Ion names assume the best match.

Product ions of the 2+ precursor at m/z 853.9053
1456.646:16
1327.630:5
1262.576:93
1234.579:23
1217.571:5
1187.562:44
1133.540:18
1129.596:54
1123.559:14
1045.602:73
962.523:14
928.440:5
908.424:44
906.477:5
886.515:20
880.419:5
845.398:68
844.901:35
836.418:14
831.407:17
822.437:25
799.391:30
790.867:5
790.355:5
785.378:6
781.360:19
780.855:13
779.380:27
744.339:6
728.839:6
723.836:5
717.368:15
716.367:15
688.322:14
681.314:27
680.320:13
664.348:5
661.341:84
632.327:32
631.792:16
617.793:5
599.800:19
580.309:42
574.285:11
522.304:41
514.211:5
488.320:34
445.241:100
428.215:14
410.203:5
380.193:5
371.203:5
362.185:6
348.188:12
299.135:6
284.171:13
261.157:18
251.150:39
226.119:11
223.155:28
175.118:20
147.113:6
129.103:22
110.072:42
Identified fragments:
H immonium: 110.072
y1-H2O: 129.103
y1: 147.113
a2: 223.155
internal-PQ: 226.119
b2: 251.150
y2: 261.157
internal-PSN: 299.135
y3: 348.188
b3-H2O: 362.185
b3: 380.193
y4-NH3: 428.215
y4: 445.241
y5: 574.285
b10++: 631.792
b5: 664.348
b11++: 680.320
b12++: 723.836
y12++: 728.839
b6: 779.380
b13++: 780.855
b13++ 13C: 781.360
y13++: 785.378
y7: 799.391
p-H2O++: 844.901
p-NH3++: 845.398
b7: 908.424
y8: 928.440
b9: 1133.540
a10: 1234.579
b10: 1262.576
y11: 1327.630
Matches:
1. HLEQRDEPQEPSNK | 99%
Chemical formula: C70H111N23O27; Monoisotopic mass: 1705.8020 Da; Cleavages seen: 11 of 13; Measured neutral mass: 1705.796 Da; Order taken from the database: Q4-R5, P8-Q9

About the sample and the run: Organism of origin: Homo sapiens. Sample details: material: cells; extract: HLA class I bound peptides (immunoprecipitation); fraction: SCX fraction 2. The fragments were produced by HCD.